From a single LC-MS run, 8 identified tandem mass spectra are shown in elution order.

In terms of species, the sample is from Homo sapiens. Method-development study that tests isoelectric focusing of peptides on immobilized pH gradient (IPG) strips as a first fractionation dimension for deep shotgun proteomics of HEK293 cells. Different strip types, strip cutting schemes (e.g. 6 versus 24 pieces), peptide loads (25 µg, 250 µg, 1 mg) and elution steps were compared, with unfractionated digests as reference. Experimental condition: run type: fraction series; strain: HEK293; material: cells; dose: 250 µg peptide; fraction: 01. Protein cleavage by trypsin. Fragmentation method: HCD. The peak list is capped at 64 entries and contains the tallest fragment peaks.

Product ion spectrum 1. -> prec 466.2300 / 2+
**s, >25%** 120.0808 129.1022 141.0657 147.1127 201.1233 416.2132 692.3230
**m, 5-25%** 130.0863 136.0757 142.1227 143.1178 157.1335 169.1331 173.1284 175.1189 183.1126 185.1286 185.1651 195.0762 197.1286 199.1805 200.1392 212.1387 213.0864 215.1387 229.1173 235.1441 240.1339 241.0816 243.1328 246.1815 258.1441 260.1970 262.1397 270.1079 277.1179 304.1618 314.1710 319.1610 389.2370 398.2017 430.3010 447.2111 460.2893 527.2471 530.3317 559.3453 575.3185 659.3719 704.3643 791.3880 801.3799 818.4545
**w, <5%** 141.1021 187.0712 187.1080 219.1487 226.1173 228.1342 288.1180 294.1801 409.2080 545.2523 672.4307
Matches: {"(carb)-PVFEPGDK": 0.99}
Modified residues: carbamylation on the N-terminus | Matched intensity: 51% | Order not shown by the fragments: none
Identified fragments:
120.0808: F immonium
129.1022: y1-H2O
130.0863: y1-NH3
141.0657: b1
147.1127: y1
212.1387: a2
240.1339: b2
262.1397: y2
270.1079: int PGD
277.1179: int FE
319.1610: y3
398.2017: y4-H2O
416.2132: y4
527.2471: y5-H2O
545.2523: y5
692.3230: y6
791.3880: y7

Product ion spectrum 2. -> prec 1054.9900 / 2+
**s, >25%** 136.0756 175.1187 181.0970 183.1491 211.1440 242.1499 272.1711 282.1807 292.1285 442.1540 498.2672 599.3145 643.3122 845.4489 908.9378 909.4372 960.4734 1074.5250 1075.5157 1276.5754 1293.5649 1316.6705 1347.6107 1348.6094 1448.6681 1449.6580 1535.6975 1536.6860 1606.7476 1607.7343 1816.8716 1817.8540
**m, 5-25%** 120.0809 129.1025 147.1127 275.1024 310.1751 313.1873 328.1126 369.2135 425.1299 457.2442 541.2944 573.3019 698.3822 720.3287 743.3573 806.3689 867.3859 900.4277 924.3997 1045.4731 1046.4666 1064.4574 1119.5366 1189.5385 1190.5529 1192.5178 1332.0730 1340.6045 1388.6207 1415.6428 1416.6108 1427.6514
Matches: {"YQPLASTASDNDFVTPEPR isolated at M+1": 0.90}
Modified residues: none | Matched intensity: 58% | Order not shown by the fragments: Y1-Q2, P3-L4, P16-E17
Identified fragments:
120.0809: F immonium
136.0756: Y immonium
175.1187: y1
183.1491: int PL-CO
211.1440: int PL
272.1711: y2
275.1024: b2-NH3
282.1807: int PLA
292.1285: b2
369.2135: int PLAS
498.2672: y4
541.2944: int PLASTA
573.3019: b5
599.3145: y5
643.3122: b6-NH3
698.3822: y6
845.4489: y7
900.4277: y17-NH3²⁺
908.9378: y17²⁺
909.4372: y17²⁺ iso1
960.4734: y8
1074.5250: y9
1189.5385: y10
1276.5754: y11
1347.6107: y12
1348.6094: y12 iso1
1448.6681: y13
1535.6975: y14
1606.7476: y15
1816.8716: y17

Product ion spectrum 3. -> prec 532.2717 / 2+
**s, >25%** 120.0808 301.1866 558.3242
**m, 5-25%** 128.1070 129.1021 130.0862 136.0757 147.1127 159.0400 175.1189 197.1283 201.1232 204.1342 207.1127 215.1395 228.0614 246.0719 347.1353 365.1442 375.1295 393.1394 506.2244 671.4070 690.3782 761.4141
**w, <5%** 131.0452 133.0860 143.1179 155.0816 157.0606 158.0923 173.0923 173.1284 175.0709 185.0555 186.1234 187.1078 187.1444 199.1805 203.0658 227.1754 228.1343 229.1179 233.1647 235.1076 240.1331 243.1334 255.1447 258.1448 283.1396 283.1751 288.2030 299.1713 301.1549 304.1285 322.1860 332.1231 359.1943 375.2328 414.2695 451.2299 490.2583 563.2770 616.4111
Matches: {"(carb)-DSFLGSIPGK": 0.99}
Modified residues: carbamylation on the N-terminus | Matched intensity: 69% | Order not shown by the fragments: G5-S6
Identified fragments:
120.0808: F immonium
129.1021: y1-H2O
130.0862: y1-NH3
131.0452: a1
147.1127: y1
155.0816: int PG
159.0400: b1
173.1284: int SI-CO
186.1234: y2-H2O
187.1078: y2-NH3
201.1232: int SI
204.1342: y2
207.1127: int SF-CO
228.0614: b2-H2O
235.1076: int SF
240.1331: int LGS-H2O
246.0719: b2
258.1448: int LGS
283.1751: y3-H2O
301.1866: y3
365.1442: a3
375.1295: b3-H2O
393.1394: b3
414.2695: y4
506.2244: b4
558.3242: y6
671.4070: y7

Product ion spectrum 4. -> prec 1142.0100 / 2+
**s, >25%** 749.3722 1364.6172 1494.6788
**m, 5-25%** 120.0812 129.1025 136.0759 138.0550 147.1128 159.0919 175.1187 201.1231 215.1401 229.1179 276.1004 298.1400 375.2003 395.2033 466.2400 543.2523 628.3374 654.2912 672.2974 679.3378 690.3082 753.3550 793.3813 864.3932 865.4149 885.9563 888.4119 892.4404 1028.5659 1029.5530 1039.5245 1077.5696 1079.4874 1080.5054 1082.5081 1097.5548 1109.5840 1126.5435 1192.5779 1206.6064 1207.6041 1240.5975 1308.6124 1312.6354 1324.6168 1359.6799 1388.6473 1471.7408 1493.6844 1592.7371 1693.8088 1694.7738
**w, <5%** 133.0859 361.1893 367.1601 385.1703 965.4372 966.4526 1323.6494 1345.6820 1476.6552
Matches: {"EVSSWTVEGDINTDPWAGYR isolated at M+1": 0.90}
Modified residues: none | Matched intensity: 42% | Order not shown by the fragments: E1-V2, S3-T6, V7-E8, G9-D10, P15-W16, G18-Y19
Identified fragments:
136.0759: Y immonium
159.0919: W immonium
175.1187: y1
201.1231: a2
229.1179: b2
298.1400: b3-H2O
385.1703: b4-H2O
395.2033: y3
466.2400: y4
672.2974: b6-H2O
690.3082: b6
749.3722: y6
864.3932: y7
965.4372: y8
1079.4874: y9
1192.5779: y10
1364.6172: y12
1476.6552: y13-NH3
1592.7371: y14

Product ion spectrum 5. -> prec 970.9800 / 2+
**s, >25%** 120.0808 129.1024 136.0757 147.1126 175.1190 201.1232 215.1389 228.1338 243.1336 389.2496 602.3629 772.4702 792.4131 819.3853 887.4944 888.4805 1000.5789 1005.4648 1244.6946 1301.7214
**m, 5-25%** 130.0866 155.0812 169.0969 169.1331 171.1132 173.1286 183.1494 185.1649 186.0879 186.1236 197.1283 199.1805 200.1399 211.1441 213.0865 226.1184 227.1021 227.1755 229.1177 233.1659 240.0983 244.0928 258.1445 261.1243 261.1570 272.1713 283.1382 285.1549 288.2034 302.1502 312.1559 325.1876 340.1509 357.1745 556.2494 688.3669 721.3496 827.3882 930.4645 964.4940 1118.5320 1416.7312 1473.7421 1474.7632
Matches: {"(pyro)-QEVQGDGPFLDGINVTIR": 0.90}
Modified residues: cyclisation to pyroglutamate on the N-terminus | Matched intensity: 60% | Order not shown by the fragments: Q1-V3, Q4-D6, P8-F9, G12-I13, N14-V15
Identified fragments:
120.0808: F immonium
155.0812: int GP
171.1132: int GI
173.1286: int VT-CO
175.1190: y1
186.0879: int QG
197.1283: int TI-H2O
200.1399: int VQ-CO
201.1232: int VT
213.0865: a2
215.1389: int TI
228.1338: int VQ
229.1177: int EV
285.1549: int VQG
288.2034: y2
302.1502: int GPF
312.1559: a3
340.1509: b3
357.1745: int EVQ
389.2496: y3
602.3629: y5
772.4702: y7
792.4131: y15-H2O²⁺
887.4944: y8
1000.5789: y9
1244.6946: y11
1301.7214: y12

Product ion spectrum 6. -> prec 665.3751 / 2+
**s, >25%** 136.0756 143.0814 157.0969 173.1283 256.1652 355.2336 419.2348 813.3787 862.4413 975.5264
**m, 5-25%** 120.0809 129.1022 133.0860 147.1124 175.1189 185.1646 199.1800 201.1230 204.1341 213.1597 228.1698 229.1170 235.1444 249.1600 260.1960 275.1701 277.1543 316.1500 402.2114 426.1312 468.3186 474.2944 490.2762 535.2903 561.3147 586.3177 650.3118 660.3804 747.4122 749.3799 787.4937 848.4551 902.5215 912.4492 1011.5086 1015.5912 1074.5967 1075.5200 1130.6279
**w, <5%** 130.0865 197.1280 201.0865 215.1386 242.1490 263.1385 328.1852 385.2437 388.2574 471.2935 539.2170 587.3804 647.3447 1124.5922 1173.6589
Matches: {"(carb)-LVVIDSVAAPFR": 0.99}
Modified residues: carbamylation on the N-terminus | Matched intensity: 60% | Order not shown by the fragments: P10-F11
Identified fragments:
120.0809: F immonium
129.1022: a1
143.0814: int AA
157.0969: b1
175.1189: y1
185.1646: int VI-CO
201.1230: int ID-CO
213.1597: int VI
228.1698: a2
229.1170: int ID
242.1490: int VAA
256.1652: b2
316.1500: int IDS
328.1852: int VID
355.2336: b3
402.2114: y3-NH3
419.2348: y3
468.3186: b4
490.2762: y4
561.3147: y5
660.3804: y6
747.4122: y7
862.4413: y8
975.5264: y9
1074.5967: y10
1173.6589: y11

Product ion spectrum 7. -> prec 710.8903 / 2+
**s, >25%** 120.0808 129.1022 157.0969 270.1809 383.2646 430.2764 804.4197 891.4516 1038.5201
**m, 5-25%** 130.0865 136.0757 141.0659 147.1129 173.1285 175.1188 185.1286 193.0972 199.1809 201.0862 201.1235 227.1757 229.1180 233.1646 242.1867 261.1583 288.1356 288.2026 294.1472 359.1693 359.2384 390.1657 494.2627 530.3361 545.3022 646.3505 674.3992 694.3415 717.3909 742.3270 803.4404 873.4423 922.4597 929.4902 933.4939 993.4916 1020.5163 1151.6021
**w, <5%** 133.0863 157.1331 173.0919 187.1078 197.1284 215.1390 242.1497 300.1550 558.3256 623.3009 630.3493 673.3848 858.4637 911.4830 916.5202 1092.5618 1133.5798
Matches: {"(carb)-LLLFSSATDAAIR": 0.99}
Modified residues: carbamylation on the N-terminus | Matched intensity: 74% | Order not shown by the fragments: none
Identified fragments:
120.0808: F immonium
129.1022: a1
157.0969: b1
157.1331: int AI-CO
173.0919: int AT
175.1188: y1
185.1286: int AI
199.1809: int LL-CO
227.1757: int LL
233.1646: int LF-CO
242.1867: a2
261.1583: int LF
270.1809: b2
288.2026: y2
359.2384: y3
383.2646: b3
430.2764: y4
530.3361: b4
545.3022: y5
646.3505: y6
717.3909: y7
804.4197: y8
858.4637: b8-H2O
873.4423: y9-H2O
891.4516: y9
1020.5163: y10-H2O
1038.5201: y10
1133.5798: b11
1151.6021: y11

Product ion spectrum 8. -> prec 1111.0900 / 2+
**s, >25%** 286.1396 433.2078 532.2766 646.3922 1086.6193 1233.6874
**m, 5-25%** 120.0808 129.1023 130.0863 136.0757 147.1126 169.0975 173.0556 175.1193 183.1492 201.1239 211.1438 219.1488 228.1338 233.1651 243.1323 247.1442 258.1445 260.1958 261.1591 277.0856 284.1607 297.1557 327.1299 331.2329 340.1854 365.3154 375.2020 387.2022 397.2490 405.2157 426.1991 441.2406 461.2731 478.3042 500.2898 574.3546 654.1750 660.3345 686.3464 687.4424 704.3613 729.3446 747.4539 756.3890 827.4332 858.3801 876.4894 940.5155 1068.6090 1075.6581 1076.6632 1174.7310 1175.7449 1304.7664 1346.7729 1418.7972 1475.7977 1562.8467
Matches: {"(ac)-ELFVQSEIFPLETPAFAIK": 0.99}
Modified residues: acetylation on the N-terminus | Matched intensity: 39% | Order not shown by the fragments: E1-Q5, P10-L11, E12-T13, P14-A15
Identified fragments:
120.0808: F immonium
129.1023: y1-H2O
130.0863: y1-NH3
147.1126: y1
260.1958: y2
331.2329: y3
340.1854: int PLE
375.2020: int FVQ
387.2022: int PAFA
461.2731: y4-NH3
478.3042: y4
500.2898: int PAFAI
646.3922: y6
729.3446: b6-NH3
858.3801: b7-NH3
876.4894: y8
1068.6090: y10-H2O
1086.6193: y10
1233.6874: y11
1346.7729: y12
1475.7977: y13
1562.8467: y14